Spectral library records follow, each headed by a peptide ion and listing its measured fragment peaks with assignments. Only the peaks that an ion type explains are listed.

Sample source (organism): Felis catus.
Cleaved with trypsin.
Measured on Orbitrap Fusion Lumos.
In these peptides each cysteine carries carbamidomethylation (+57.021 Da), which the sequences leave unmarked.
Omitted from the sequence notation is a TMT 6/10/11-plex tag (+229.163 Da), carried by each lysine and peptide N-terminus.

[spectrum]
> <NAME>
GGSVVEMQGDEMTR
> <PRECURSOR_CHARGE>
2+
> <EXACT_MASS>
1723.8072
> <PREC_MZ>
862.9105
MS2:
mz=104.052; abundance=6; assignment=imm M,
mz=175.118; abundance=49; assignment=y(1),
mz=230.169; abundance=41; assignment=whole tag,
mz=287.190; abundance=19; assignment=b(1),
mz=403.249; abundance=13; assignment=a(3),
mz=407.205; abundance=33; assignment=y(3),
mz=413.230; abundance=10; assignment=b(3)-H2O,
mz=431.243; abundance=43; assignment=b(3),
mz=502.317; abundance=27; assignment=a(4),
mz=530.311; abundance=67; assignment=b(4),
mz=536.247; abundance=100; assignment=y(4),
mz=601.387; abundance=12; assignment=a(5),
mz=629.378; abundance=61; assignment=b(5),
mz=708.296; abundance=12; assignment=y(6),
mz=730.429; abundance=17; assignment=a(6),
mz=758.422; abundance=96; assignment=b(6),
mz=836.357; abundance=12; assignment=y(7),
mz=853.904; abundance=41; assignment=precursor-H2O²⁺,
mz=889.462; abundance=45; assignment=b(7),
mz=967.392; abundance=43; assignment=y(8),
mz=1017.515; abundance=23; assignment=b(8),
mz=1096.435; abundance=37; assignment=y(9),
mz=1189.563; abundance=72; assignment=b(10),
mz=1195.507; abundance=34; assignment=y(10),
mz=1318.610; abundance=19; assignment=b(11),
mz=1438.616; abundance=12; assignment=y(13)
Chance of being right: 99%

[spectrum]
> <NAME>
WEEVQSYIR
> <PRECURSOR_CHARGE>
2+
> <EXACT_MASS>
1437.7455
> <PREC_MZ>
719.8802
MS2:
mz=101.070; abundance=7; assignment=imm Q,
mz=136.075; abundance=33; assignment=imm Y,
mz=159.090; abundance=8; assignment=imm W,
mz=175.118; abundance=46; assignment=y(1),
mz=230.169; abundance=100; assignment=whole tag,
mz=271.175; abundance=17; assignment=y(2)-NH3,
mz=288.201; abundance=8; assignment=y(2),
mz=388.252; abundance=11; assignment=a(1),
mz=416.247; abundance=22; assignment=b(1),
mz=545.290; abundance=14; assignment=b(2),
mz=674.331; abundance=36; assignment=b(3),
mz=710.874; abundance=17; assignment=precursor-H2O²⁺,
mz=765.425; abundance=18; assignment=y(6),
mz=773.398; abundance=30; assignment=b(4),
mz=894.462; abundance=24; assignment=y(7),
mz=901.455; abundance=27; assignment=b(5),
mz=960.496; abundance=9; assignment=a(6),
mz=970.479; abundance=27; assignment=b(6)-H2O,
mz=988.485; abundance=30; assignment=b(6),
mz=1023.503; abundance=46; assignment=y(8),
mz=1133.534; abundance=12; assignment=b(7)-H2O
Chance of being right: 99%

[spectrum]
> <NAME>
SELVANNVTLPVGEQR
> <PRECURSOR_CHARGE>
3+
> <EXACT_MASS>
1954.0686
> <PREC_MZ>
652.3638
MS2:
mz=169.133; abundance=10; assignment=int(PV-CO),
mz=175.119; abundance=16; assignment=y(1),
mz=185.165; abundance=7; assignment=int(LV-CO),
mz=186.087; abundance=5; assignment=int(AN),
mz=197.128; abundance=4; assignment=int(PV),
mz=213.160; abundance=6; assignment=int(LV),
mz=229.093; abundance=6; assignment=int(NN),
mz=230.170; abundance=11; assignment=whole tag,
mz=303.177; abundance=14; assignment=y(2),
mz=343.185; abundance=9; assignment=y(6)²⁺,
mz=446.244; abundance=18; assignment=b(2),
mz=472.214; abundance=4; assignment=y(4)-NH3,
mz=489.242; abundance=16; assignment=y(4),
mz=511.249; abundance=4; assignment=int(PVGEQ),
mz=531.335; abundance=4; assignment=a(3),
mz=559.328; abundance=55; assignment=b(3),
mz=588.307; abundance=9; assignment=y(5),
mz=630.401; abundance=6; assignment=a(4),
mz=658.396; abundance=74; assignment=b(4),
mz=668.334; abundance=13; assignment=y(6)-NH3,
mz=685.361; abundance=100; assignment=y(6),
mz=729.433; abundance=45; assignment=b(5),
mz=798.445; abundance=23; assignment=y(7),
mz=843.476; abundance=35; assignment=b(6),
mz=899.492; abundance=95; assignment=y(8),
mz=929.527; abundance=4; assignment=a(7),
mz=940.493; abundance=6; assignment=b(7)-NH3,
mz=957.517; abundance=36; assignment=b(7),
mz=998.559; abundance=7; assignment=y(9),
mz=1056.579; abundance=4; assignment=b(8),
mz=1112.600; abundance=4; assignment=y(10),
mz=1139.621; abundance=5; assignment=b(9)-H2O
Chance of being right: 99%